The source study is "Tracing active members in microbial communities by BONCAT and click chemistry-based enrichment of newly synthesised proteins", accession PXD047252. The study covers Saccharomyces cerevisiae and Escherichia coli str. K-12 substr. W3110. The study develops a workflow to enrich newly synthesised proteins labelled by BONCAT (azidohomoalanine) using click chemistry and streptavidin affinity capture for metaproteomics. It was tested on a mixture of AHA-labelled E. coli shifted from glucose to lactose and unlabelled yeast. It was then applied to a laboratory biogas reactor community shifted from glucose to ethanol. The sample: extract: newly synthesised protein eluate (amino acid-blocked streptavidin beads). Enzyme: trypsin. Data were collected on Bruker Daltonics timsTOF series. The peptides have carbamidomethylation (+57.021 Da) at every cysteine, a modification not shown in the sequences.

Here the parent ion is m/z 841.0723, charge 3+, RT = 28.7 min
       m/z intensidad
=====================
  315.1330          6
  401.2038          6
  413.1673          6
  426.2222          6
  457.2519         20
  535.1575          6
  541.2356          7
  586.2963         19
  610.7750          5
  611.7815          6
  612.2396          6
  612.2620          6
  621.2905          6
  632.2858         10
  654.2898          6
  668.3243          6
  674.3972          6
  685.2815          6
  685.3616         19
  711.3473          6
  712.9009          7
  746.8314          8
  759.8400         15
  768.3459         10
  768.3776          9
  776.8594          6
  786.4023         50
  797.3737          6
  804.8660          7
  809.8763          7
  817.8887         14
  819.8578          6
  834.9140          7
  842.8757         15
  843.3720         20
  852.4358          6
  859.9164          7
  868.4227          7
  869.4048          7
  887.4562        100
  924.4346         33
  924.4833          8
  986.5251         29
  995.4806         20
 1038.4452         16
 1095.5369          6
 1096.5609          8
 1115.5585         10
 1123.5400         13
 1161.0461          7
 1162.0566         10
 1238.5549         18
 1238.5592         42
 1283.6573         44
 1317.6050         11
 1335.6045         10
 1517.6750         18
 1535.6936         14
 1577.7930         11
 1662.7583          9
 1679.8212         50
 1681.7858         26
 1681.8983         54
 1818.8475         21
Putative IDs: {"TVSDDGHLVAQDPAEVTTVEGAGPR": "high"}
Mods: none
Protein: 6-phosphogluconolactonase (pgl, Q8X926)
Protein positions: 155-179
Cleavage: one end was not made by the enzyme
Order taken from the database: T1-V2, S3-V9, G21-R25
Identified fragments: y5 at 457.25, y6 at 586.30, y7 at 685.36, y8 at 786.40, y9 at 887.46, y10 at 986.53, y11 at 1115.56, y13 at 1283.66, y23++ at 1161.05, b9 at 924.43, b10 at 995.48, b11 at 1123.54, b12 at 1238.56, b13 at 1335.60, b13++ at 668.32, b15 at 1535.69, b15++ at 768.35, b16++ at 817.89, b17++ at 868.42, y17-NH3 at 1679.82, b12-H2O++ at 610.78, b13-H2O at 1317.61, b15-H2O at 1517.68, b15-NH3++ at 759.84, b18-H2O at 1818.85, a11 at 1095.54, internal AEVT at 401.20, internal DPAE at 413.17